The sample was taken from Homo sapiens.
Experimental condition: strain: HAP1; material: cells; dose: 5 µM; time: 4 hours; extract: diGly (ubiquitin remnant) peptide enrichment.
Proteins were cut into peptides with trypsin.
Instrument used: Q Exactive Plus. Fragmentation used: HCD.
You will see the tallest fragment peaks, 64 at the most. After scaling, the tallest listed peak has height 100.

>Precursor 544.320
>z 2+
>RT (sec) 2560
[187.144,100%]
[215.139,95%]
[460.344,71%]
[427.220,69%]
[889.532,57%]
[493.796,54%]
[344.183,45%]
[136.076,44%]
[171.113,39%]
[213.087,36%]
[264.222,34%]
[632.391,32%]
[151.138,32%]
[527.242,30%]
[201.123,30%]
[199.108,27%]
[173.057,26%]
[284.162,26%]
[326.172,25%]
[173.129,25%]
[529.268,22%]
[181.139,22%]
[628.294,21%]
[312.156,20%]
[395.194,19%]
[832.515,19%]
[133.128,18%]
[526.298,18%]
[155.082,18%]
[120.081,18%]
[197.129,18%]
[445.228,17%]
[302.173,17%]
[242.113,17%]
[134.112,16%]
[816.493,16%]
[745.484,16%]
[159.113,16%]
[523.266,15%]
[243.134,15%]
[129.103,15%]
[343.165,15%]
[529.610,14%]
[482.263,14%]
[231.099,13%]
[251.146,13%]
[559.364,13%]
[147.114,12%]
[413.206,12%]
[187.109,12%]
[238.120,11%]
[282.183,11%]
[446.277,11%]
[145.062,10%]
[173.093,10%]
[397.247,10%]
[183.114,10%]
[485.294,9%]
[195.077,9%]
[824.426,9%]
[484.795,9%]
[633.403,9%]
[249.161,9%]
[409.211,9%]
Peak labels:
133.128 y1-H2O
134.112 y1-NH3
151.138 y1
171.113 a2
199.108 b2
238.120 b3-H2O
242.113 PGS internal
264.222 y2
312.156 DPV internal
343.165 b4
460.344 y4
484.795 y10-H2O++
485.294 y10-H2O++ isotope
493.796 y10++
628.294 b7
632.391 y6
745.484 y7
824.426 b9
832.515 y8
889.532 y9
Peptide: TPGSLGDPVLK(+4.03) (0.99)
Modified residues: a SILAC label on K11; Elemental formula: C48H78[2H]4N12O16; Explained intensity: 35%; Bonds covered: 8 of 10; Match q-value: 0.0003; Species: Homo sapiens; Precursor neutral mass: 1086.625 Da